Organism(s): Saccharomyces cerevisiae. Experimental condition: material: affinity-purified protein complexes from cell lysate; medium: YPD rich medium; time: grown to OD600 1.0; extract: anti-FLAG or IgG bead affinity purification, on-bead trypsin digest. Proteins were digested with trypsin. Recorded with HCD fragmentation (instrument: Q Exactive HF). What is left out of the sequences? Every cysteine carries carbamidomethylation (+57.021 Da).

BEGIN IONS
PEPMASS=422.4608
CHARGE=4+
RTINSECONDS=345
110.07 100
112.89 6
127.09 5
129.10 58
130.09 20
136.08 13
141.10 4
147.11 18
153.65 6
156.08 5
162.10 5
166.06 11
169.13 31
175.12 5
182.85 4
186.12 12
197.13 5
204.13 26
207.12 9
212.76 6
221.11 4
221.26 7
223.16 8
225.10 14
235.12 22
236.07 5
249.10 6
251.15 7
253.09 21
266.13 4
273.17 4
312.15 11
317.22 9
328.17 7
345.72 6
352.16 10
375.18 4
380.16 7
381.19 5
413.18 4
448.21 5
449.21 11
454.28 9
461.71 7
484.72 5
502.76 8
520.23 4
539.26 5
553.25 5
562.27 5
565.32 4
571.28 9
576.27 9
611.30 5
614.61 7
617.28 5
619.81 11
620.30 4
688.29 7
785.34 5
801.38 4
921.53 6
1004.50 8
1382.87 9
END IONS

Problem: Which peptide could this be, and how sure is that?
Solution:
#1 PVDHPHGGGNHQHIGK - confident

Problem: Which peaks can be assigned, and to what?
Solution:
110.07 Imm-H
129.10 y1-H2O
130.09 y1-NH3
147.11 y1
169.13 a2
186.12 y2-H2O
197.13 b2
204.13 y2
207.12 internal HP-CO
223.16 internal HI-CO
225.10 internal DH-CO
235.12 internal HP
251.15 internal HI
253.09 internal DH
266.13 internal HQ
312.15 b3
317.22 y3
352.16 internal VDH
381.19 y11+++
449.21 b4
454.28 y4
484.72 b10++
502.76 y10++
520.23 internal PHGGGN
553.25 b11++
571.28 y11++
611.30 y12-NH3++
617.28 b12++
619.81 y12++
1004.50 y10

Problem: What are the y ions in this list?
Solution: y1, y2, y3, y4, y10, y11 and y12.

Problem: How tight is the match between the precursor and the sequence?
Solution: Calc. m/z 422.4606, error +0.4 ppm.